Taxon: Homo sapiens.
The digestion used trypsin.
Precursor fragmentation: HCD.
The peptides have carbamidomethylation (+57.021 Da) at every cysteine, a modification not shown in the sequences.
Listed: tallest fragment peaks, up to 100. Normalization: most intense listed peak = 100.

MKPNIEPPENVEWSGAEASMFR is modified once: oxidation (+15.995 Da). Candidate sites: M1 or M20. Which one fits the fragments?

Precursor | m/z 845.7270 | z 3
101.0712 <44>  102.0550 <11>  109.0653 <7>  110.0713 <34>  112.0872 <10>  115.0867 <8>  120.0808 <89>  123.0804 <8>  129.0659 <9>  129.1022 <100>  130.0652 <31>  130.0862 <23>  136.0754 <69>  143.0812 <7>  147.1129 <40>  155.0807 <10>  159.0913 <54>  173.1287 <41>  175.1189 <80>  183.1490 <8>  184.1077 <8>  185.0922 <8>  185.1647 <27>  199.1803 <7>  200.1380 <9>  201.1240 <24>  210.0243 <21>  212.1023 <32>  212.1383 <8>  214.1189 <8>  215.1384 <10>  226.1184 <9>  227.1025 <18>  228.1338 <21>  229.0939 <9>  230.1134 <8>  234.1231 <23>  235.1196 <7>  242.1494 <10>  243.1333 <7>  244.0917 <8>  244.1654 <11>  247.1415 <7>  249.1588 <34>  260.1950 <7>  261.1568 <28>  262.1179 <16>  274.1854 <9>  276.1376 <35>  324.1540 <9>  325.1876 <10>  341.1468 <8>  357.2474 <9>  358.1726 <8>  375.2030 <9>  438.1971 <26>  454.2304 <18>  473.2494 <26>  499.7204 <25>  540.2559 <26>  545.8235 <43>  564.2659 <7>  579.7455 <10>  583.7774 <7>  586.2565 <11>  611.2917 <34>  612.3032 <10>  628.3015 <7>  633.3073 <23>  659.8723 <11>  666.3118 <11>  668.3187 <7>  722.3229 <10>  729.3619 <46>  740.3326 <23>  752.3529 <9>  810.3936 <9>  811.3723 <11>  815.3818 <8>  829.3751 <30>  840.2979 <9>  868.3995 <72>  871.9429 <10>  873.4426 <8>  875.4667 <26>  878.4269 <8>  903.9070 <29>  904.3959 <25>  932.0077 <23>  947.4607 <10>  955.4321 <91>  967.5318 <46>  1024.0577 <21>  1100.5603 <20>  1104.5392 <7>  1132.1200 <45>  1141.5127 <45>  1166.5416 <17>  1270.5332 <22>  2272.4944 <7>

There is a fit between b6 at 729.3619, y8 at 868.3995 and y9 at 955.4321 and M1, and none between b6 at 729.3619, y8 at 868.3995 and y9 at 955.4321 and M20. Localized to M1: M[Oxidation]KPNIEPPENVEWSGAEASMFR.

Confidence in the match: 99%
Marked peaks: 102.0550: imm(E); 112.0872: imm(R-NH3); 120.0808: imm(F); 159.0913: imm(W); 175.1189: y1; 212.1383: b2-CH4SO; 235.1196: b4-H2O^2; 262.1179: y4-NH3^2; 276.1376: b2; 324.1540: int(EPP); 325.1876: int(PNI); 341.1468: int(PEN); 438.1971: int(PPEN); 454.2304: int(PNIE); 540.2559: y4; 583.7774: b10^2; 611.2917: y5; 633.3073: b11^2; 666.3118: int(PPENVE); 722.3229: y6-H2O; 729.3619: b6; 740.3326: y6; 811.3723: y7; 868.3995: y8; 903.9070: y16^2; 955.4321: y9; 1141.5127: y10; 1166.5416: b10; 1270.5332: y11